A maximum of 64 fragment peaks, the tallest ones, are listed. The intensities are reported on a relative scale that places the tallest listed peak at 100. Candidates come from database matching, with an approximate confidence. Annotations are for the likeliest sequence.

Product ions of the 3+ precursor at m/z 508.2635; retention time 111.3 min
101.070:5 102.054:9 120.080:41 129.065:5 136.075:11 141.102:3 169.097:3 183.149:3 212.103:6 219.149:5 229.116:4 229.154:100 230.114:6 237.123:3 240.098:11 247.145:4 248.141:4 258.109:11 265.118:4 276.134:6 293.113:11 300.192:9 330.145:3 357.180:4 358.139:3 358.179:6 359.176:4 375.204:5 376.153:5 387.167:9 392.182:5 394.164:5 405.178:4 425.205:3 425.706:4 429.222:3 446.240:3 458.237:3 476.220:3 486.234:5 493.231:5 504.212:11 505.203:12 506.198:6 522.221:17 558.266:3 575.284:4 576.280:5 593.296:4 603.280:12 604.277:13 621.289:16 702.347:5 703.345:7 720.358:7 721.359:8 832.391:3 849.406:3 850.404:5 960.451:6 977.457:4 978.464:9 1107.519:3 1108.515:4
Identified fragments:
y2 +PL: 229.154
y3 +A: 300.192
b2 +QT: 230.114
b4 +YE: 522.221
b5 +V: 621.289
b6 +V: 720.358
b7 +E: 849.406
b8 +Q: 977.457
b2-18: 212.103
b3-17: 376.153
b4-18: 504.212
b5-18: 603.280
b6-18: 702.347
a1: 101.070
a5: 593.296
int. AP-28: 141.102
int. AP: 169.097
int. FV-28: 219.149
int. TY-28: 237.123
int. EQ-18: 240.098
int. FV: 247.145
int. QF-28: 248.141
int. EQ: 258.109
int. TY: 265.118
int. QF: 276.134
int. YE: 293.113
int. VEQ: 357.180
int. QFV: 375.204
int. EQF-18: 387.167
int. YEV: 392.182
int. TYE: 394.164
int. EQF: 405.178
int. QFVA: 446.240
int. TYEV: 493.231
E immonium: 102.054
F immonium: 120.080
Y immonium: 136.075
Interpretation: QTYEVVEQFVAPL
Assignment confidence: 99%
Competing matches: none found
Molecular formula: C71H107N15O22
Calculated mass: 1521.7715 Da
Share of listed intensity explained: 74%
Bonds covered: 8 of 12
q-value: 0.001
From protein: DEAD-box ATP-dependent RNA helicase 35 (RH35, Q9LU46)
Location: 237-249
Protein's organism: Arabidopsis thaliana
Cleavage: one end was not made by the enzyme
Order not shown by the fragments: Q1-T2, Y3-E4, F9-V10, P12-L13

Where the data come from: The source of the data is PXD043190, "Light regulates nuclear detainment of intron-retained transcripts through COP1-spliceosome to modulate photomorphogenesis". The analysed material came from Arabidopsis thaliana. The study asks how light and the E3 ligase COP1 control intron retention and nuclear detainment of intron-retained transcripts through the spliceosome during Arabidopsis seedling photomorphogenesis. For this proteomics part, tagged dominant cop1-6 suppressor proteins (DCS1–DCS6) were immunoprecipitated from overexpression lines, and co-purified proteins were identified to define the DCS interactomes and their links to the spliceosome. Experimental condition: genotype: DCS2 overexpression (YFP tag); treatment: immunoprecipitation bait DCS2 (YFP tag). Digestion was done with trypsin. These are HCD spectra acquired on Orbitrap Fusion.